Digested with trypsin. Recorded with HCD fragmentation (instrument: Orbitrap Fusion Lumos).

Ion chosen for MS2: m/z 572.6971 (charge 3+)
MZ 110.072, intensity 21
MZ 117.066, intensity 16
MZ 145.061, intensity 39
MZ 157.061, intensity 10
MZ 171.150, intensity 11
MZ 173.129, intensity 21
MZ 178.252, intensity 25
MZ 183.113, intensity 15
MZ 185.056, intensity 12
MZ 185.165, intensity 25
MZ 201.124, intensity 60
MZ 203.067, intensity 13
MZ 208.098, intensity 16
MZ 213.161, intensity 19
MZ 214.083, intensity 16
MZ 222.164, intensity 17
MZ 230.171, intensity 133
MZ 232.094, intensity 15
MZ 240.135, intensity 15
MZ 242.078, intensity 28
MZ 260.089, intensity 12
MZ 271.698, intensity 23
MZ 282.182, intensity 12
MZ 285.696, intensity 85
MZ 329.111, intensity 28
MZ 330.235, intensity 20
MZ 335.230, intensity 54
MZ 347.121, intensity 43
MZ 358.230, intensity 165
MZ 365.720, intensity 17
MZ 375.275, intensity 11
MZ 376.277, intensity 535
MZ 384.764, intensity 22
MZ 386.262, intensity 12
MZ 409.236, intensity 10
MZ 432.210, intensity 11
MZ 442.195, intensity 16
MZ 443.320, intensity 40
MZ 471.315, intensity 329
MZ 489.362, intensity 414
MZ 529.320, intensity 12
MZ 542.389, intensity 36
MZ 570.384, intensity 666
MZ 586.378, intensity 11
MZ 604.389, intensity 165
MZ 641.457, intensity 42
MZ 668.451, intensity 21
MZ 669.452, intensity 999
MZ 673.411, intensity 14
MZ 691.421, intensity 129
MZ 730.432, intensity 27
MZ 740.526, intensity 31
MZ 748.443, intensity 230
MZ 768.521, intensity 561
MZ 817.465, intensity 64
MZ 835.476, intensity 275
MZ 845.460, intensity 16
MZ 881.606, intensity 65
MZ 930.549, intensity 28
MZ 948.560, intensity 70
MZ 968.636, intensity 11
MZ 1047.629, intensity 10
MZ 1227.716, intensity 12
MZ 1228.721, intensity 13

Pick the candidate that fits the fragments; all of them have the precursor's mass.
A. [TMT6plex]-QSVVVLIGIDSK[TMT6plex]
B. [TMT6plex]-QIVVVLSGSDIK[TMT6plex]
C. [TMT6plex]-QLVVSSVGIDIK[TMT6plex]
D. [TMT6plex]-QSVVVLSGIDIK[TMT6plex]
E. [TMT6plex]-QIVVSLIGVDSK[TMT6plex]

Option B.

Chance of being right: 0.99
Peak identities: [(669.45, "b4"), (570.38, "b3"), (768.52, "b5"), (376.28, "y1"), (489.36, "y2"), (471.32, "b2"), (835.48, "y6"), (748.44, "y5"), (604.39, "y3"), (358.23, "b1"), (230.17, "tag ion"), (691.42, "y4"), (948.56, "y7"), (881.61, "b6"), (817.47, "y6-H2O"), (201.12, "LS internal"), (347.12, "SGSD internal"), (641.46, "a4"), (443.32, "a2"), (145.06, "SG internal"), (542.39, "a3"), (740.53, "a5"), (242.08, "GSD-H2O internal"), (930.55, "y7-H2O"), (730.43, "y5-H2O"), (185.17, "IV-CO internal"), (173.13, "LS-CO internal"), (330.24, "a1"), (213.16, "IV internal"), (365.72, "y5-H2O++"), (117.07, "SG-CO internal"), (214.08, "SGS-H2O internal"), (232.09, "SGS internal"), (183.11, "LS-H2O internal"), (673.41, "y4-H2O"), (203.07, "SD internal"), (1228.72, "b10 isotope"), (260.09, "GSD internal"), (1227.72, "b10"), (185.06, "SD-H2O internal"), (968.64, "b7"), (586.38, "y3-H2O"), (1047.63, "y8"), (409.24, "y6-H2O++")]